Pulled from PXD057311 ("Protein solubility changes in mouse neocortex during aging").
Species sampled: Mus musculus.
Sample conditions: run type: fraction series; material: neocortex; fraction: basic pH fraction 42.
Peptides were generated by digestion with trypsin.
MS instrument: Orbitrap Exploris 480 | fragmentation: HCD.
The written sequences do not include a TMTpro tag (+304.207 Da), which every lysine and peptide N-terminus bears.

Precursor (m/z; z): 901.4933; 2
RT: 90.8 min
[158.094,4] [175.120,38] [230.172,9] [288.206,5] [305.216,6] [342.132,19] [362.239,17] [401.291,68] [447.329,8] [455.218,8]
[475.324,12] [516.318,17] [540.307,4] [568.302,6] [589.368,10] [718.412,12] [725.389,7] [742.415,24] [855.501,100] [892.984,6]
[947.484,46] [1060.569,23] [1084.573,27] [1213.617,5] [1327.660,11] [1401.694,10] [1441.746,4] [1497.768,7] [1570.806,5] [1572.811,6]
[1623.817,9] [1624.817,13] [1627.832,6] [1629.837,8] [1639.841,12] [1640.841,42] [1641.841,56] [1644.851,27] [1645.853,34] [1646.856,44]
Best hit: GINEGGDLPEDLLR
Confidence: secure, 99%
PTMs: only the fixed ones
Molecular formula: C71[13C]7H129N19[15N]2O27
Theoretical neutral mass: 1800.9542 Da
Precursor error: +9.9 ppm
Explained intensity: 63%
Bond coverage: 10 of 13
Protein match: Cytohesin-2 (Cyth2, P63034)
Residues: 219-232
Species: Mus musculus
Measured neutral mass: 1800.972 Da
Order not shown by the fragments: G5-D7, P9-E10
Labelled peaks:
158.094 → y1-NH3
175.120 → y1
288.206 → y2
305.216 → whole tag
342.132 → int PED
362.239 → b1
401.291 → y3
447.329 → a2
455.218 → int DLPE
475.324 → b2
516.318 → y4
568.302 → int PEDLL
589.368 → b3
718.412 → b4
725.389 → y6-NH3
742.415 → y6
855.501 → y7
892.984 → prec-NH3^2
947.484 → b7
1060.569 → b8
1084.573 → y10
1213.617 → y11
1327.660 → y12
1401.694 → b11